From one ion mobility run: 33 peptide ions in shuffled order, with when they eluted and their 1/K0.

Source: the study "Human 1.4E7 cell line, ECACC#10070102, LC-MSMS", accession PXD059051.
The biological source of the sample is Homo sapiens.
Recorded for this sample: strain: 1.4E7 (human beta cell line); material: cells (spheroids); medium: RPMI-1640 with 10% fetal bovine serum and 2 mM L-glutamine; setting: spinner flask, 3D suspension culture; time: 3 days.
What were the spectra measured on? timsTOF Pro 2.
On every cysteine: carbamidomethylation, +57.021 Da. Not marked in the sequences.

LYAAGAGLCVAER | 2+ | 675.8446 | 23.2 min | 0.973
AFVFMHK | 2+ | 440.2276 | 20.6 min | 0.772
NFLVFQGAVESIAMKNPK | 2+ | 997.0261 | 38.7 min | 1.212
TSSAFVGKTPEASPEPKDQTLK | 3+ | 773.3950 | 14.2 min | 0.995
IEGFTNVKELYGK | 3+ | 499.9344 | 26.5 min | 0.760
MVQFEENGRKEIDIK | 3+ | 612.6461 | 19.1 min | 0.868
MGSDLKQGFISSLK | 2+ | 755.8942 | 27.2 min | 1.033
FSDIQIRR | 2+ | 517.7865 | 14.7 min | 0.839
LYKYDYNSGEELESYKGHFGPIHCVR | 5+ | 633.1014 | 25.4 min | 0.917
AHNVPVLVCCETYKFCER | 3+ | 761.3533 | 25.6 min | 0.924
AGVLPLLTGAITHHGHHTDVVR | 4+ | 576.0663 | 30.0 min | 0.878
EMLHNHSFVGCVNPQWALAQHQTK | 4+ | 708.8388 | 27.1 min | 0.957
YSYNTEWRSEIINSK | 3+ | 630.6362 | 25.3 min | 0.821
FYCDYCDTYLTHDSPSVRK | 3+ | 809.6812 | 22.5 min | 0.921
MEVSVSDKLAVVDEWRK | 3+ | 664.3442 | 30.9 min | 0.920
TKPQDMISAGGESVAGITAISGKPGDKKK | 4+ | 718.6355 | 25.0 min | 0.945
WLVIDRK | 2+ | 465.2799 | 20.4 min | 0.806
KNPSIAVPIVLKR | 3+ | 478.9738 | 25.1 min | 0.794
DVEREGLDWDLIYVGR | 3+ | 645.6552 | 38.5 min | 0.848
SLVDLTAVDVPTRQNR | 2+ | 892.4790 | 30.0 min | 1.130
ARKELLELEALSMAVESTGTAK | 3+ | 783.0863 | 38.5 min | 1.033
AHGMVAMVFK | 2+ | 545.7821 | 23.9 min | 0.863
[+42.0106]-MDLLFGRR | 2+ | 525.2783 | 40.4 min | 0.858
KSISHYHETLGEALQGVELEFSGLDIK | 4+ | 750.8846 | 40.8 min | 0.991
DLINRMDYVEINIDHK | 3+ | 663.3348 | 32.0 min | 0.888
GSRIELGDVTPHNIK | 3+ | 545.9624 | 19.2 min | 0.829
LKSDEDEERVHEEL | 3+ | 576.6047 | 12.5 min | 0.808
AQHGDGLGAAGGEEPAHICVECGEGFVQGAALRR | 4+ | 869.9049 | 27.7 min | 1.061
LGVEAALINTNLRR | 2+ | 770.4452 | 29.8 min | 1.077
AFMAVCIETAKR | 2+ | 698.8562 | 24.1 min | 0.987
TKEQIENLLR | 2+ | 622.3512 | 22.2 min | 0.911
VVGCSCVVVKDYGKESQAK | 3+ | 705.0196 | 13.4 min | 0.923
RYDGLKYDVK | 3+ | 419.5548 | 12.1 min | 0.763